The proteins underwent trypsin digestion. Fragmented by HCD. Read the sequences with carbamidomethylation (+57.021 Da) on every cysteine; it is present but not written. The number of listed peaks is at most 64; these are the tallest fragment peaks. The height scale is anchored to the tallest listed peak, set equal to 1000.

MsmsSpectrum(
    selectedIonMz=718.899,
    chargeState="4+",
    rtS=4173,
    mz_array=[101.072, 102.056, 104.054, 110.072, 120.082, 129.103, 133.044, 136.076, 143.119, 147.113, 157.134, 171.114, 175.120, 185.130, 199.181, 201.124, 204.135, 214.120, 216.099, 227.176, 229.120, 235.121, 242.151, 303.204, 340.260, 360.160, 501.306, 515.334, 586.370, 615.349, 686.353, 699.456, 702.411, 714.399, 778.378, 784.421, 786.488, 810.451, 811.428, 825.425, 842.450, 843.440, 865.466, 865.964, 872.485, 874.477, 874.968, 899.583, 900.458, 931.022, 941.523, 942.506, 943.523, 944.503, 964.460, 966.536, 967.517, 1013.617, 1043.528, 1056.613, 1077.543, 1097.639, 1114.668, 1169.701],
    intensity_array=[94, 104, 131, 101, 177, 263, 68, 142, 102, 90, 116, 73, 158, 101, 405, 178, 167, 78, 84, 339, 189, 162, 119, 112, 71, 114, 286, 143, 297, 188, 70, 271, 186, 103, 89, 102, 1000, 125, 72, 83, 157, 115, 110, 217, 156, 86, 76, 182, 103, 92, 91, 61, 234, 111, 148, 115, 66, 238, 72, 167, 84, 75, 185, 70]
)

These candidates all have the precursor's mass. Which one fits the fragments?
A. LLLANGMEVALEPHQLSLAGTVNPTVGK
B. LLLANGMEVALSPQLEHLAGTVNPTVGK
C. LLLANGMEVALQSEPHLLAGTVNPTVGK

Answer: C
Tally of matched b and y ions: 16 for A, 15 for B and 18 for C.

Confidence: 99%
Fragment assignments: y1 at 147.11 | y2 at 204.14 | y3 at 303.20 | y5 at 501.31 | y6 at 615.35 | y9 at 872.49 | y10 at 943.52 | y11 at 1056.61 | y12 at 1169.70 | y14 2+ at 702.41 | y16 2+ at 810.45 | y17 2+ at 874.48 | y18 2+ at 931.02 | y19 2+ at 966.54 | b2 at 227.18 | b3 at 340.26 | b8 at 842.45 | b9 at 941.52 | y1-H2O at 129.10 | y5-H2O 2+ at 242.15 | y17-H2O 2+ at 865.47 | y17-NH3 2+ at 865.96 | b8-NH3 at 825.43 | b16-H2O 2+ at 843.44 | a2 at 199.18 | prec-H2O 4+ at 714.40 | internal-LA-CO at 157.13 | internal-LA at 185.13 | internal-TV at 201.12 | internal-VN at 214.12 | internal-QS at 216.10 | internal-EV at 229.12 | internal-PH at 235.12 | internal-MEV at 360.16 | Imm-Q at 101.07 | Imm-E at 102.06 | Imm-M at 104.05 | Imm-H at 110.07
Likely also present: GIKNELECVTNISLANIIR (3+, m/z 719.73): b2 at 171.11 | y1 at 175.12 | y4 at 515.33 | y5 at 586.37 | y6 at 699.46 | b7 at 784.42 | y7 at 786.49 | y9 at 1013.62 | b9 at 1043.53 | y10 at 1114.67